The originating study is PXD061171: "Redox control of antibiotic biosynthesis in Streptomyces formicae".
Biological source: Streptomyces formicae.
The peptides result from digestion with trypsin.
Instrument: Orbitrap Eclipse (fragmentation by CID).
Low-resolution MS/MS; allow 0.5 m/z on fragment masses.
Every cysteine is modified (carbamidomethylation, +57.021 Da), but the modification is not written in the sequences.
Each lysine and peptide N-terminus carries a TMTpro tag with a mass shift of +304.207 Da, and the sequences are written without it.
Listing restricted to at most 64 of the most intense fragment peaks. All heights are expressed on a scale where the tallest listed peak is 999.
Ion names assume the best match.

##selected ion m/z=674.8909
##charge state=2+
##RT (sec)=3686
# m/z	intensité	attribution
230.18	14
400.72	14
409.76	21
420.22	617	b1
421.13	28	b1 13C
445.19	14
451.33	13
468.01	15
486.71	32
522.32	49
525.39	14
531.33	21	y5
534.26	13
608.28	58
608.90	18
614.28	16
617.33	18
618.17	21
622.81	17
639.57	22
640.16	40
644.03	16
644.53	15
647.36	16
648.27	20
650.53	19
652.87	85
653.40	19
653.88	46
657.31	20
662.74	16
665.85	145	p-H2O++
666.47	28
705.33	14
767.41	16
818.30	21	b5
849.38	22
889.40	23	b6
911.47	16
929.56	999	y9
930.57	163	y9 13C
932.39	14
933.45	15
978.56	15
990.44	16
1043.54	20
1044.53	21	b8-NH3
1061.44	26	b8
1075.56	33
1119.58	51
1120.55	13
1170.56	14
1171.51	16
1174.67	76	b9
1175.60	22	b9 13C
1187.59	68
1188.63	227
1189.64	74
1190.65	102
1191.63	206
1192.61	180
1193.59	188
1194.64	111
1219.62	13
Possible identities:
#1 DPSTIATAIR (prob. 99%)
Calculated monoisotopic mass: 1347.7683 Da | Error: -0.8 ppm | Explained intensity: 50% | Bond coverage: 5 of 9 | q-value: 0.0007 | Order taken from the database: P2-I5, T7-A8